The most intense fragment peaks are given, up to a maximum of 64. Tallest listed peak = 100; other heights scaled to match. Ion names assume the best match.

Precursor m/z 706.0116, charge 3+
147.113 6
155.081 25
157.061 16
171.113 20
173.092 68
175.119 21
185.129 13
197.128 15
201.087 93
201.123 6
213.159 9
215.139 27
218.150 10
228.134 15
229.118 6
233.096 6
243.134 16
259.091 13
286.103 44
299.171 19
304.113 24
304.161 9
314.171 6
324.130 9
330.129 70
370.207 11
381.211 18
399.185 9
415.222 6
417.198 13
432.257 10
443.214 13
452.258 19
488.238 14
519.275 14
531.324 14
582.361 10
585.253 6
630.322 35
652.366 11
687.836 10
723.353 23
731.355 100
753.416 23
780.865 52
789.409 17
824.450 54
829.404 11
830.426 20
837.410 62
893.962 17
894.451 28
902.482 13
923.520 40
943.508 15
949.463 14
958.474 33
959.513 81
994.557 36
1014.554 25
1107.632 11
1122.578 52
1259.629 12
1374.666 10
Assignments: no assignments
Suggested sequence: no reliable match

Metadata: The peptides come from proteins digested with trypsin. Spectrometer: Q Exactive.